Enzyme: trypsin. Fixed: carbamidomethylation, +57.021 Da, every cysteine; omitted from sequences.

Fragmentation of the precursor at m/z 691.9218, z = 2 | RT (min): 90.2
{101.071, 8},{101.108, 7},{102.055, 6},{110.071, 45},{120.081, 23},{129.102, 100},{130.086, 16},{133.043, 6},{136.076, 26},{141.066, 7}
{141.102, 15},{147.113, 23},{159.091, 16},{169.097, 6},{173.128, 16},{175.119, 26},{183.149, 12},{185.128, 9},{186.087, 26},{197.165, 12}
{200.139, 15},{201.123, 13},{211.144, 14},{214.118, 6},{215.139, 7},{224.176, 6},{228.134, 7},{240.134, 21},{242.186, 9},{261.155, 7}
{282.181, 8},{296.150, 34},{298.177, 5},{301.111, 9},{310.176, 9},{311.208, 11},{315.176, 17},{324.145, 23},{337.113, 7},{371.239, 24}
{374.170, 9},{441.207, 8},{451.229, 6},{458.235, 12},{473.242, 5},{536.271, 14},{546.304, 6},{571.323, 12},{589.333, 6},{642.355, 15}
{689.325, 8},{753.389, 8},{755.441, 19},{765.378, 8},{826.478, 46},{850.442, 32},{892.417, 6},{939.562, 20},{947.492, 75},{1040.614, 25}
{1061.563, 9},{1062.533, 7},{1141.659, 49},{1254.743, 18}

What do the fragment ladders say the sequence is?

With m/z 691.9218 and charge 2+, the precursor has a neutral mass of 1381.829 Da.

y ions read from the C-terminal end; the starting point is water plus a proton (19.018):
y1 175.119: +156.101 = R
y? 458.235: +283.116 = a mass that would fit P + W
y? 571.323: +113.088 = L/I
y? 642.355: +71.032 = A
y? 755.441: +113.086 = L/I
y? 826.478: +71.037 = A
y? 939.562: +113.084 = L/I
y? 1040.614: +101.052 = T
y? 1141.659: +101.045 = T
y? 1254.743: +113.084 = L/I
Last y ion to MH+: 128.09 = K

Partial sequence: KLTTLALAL{283.116}R. Each L may be isoleucine.

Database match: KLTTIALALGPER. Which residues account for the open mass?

GPE weighs 283.117, for the gap of 283.116.
Total: 1381.829 Da calculated, 1381.829 Da from the precursor.

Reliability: very strong, 99%
Interpreted peaks:
ion	m/z
y1	175.119
y4	458.235
y5	571.323
y6	642.355
y7	755.441
y8	826.478
y9	939.562
y10	1040.614
y11	1141.659
y12	1254.743
b2	242.186
y4-NH3	441.207
b2-H2O	224.176
a1	101.108
immonium E	102.055